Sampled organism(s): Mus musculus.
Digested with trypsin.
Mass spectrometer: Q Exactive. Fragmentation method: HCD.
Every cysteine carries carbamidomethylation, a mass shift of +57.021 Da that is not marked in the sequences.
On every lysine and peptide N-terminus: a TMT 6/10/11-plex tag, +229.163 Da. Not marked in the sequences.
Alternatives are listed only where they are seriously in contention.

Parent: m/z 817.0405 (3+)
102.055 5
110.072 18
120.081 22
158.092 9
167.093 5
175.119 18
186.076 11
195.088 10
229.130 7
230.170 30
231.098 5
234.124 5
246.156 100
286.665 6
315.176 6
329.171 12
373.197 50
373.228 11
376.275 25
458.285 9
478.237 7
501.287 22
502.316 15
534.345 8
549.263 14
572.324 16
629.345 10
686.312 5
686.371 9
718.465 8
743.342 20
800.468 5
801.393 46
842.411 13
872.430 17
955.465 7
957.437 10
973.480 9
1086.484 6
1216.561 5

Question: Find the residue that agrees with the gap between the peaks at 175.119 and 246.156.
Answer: The gap amounts to 71.037; the matching residue is alanine (A) at residue mass 71.037.

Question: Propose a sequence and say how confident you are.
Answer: E[+14.0157]QAGGDATENFEDVGHSTDAR
Conf.: 90%

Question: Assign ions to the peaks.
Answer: 102.055 imm E, 110.072 imm H, 120.081 imm F, 158.092 y1-NH3, 167.093 int(GH-CO), 175.119 y1, 195.088 int(GH), 229.130 y2-NH3, 230.170 cleaved tag, 231.098 int(TE), 246.156 y2, 373.228 b1, 501.287 b2, 549.263 y5, 572.324 b3, 629.345 b4, 686.371 b5, 743.342 y7, 801.393 b6, 842.411 y8, 872.430 b7, 955.465 b8-H2O, 957.437 y9, 973.480 b8, 1086.484 y10, 1216.561 b10

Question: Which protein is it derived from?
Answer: Cytochrome b5 (Cyb5a, P56395), residues 53 to 73.

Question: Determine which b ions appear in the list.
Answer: b1, b2, b3, b4, b5, b6, b7, b8 and b10.

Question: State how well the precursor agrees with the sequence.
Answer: Error +0.2 ppm vs. calculated m/z 817.0404.

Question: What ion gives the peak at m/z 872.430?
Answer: m/z 872.430 is due to b7, that is, the first 7 residues (EQAGGDA), charge 1+.